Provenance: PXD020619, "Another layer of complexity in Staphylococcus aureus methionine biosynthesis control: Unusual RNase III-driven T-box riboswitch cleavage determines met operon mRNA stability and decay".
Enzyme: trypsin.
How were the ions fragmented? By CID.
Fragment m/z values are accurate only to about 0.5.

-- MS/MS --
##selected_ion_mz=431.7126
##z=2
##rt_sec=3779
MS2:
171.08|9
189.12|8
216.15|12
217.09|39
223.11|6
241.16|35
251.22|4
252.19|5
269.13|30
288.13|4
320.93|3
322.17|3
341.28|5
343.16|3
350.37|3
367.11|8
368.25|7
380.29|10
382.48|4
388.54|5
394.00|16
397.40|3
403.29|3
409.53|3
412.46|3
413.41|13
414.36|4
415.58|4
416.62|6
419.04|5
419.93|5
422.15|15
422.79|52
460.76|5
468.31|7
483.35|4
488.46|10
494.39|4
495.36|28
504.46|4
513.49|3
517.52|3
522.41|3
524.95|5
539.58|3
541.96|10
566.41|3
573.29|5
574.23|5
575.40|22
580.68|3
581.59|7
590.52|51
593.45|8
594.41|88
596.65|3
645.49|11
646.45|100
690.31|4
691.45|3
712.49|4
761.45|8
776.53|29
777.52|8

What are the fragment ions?
a2	189.12
b2	217.09
b3	288.13
y2	341.28
parent-18(2+)	422.79
y3	488.46
b5	522.41
y4	575.40
y5	646.45
b6-18	690.31
y6	761.45

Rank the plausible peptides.
TDASFWK(+8) (almost certain, 98%)

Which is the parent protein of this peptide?
Thioredoxin (NCTC8317_01881, A0AB74Q5Q8), residues 168 to 174 (not unique: other genes encoding it, 6).

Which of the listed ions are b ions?
b2, b3 and b5.